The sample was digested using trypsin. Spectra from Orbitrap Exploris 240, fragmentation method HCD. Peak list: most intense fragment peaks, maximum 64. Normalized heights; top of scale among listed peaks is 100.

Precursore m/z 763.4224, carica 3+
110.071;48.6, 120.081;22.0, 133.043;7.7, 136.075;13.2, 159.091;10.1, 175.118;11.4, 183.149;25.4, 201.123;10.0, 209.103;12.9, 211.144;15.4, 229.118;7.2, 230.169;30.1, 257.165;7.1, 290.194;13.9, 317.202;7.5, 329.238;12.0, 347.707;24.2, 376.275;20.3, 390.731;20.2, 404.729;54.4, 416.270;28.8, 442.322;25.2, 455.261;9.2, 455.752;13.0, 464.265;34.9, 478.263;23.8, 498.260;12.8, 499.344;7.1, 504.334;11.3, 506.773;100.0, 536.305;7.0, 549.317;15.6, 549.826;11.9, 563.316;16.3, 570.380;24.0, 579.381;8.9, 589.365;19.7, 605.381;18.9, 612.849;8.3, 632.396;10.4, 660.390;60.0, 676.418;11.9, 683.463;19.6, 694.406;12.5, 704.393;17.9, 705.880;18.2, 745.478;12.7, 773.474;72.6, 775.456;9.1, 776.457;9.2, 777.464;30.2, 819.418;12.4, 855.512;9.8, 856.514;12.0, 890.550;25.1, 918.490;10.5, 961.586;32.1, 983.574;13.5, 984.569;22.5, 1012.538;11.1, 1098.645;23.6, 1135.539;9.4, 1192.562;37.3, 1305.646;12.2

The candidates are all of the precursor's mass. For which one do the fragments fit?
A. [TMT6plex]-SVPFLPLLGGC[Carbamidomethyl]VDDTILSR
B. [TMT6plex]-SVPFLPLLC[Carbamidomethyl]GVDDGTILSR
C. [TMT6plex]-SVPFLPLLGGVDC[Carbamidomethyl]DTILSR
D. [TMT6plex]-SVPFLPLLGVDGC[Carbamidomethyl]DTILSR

The answer is A.

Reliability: 0.99
Ions assigned: 175.118 [y1], 589.365 [y5], 704.393 [y6], 819.418 [y7], 918.490 [y8], 1135.539 [y10], 1192.562 [y11], 1305.646 [y12], 317.202 [b1], 416.270 [b2], 660.390 [b4], 773.474 [b5], 632.396 [a4], 745.478 [a5], 455.261 [int PFLP], 120.081 [imm F], 133.043 [imm C(cam)], 230.169 [cleaved tag]
Probably mixed in: [TMT6plex]-VIHDNFGIVEGLMTTVHAITATQK[TMT6plex] (4+, m/z 764.18): 376.275 [y1], 442.322 [b2], 504.334 [y2], 579.381 [b3], 605.381 [y3], 676.418 [y4], 694.406 [b4], 777.464 [y5], 890.550 [y6], 961.586 [y7], 1012.538 [b7], 1098.645 [y8]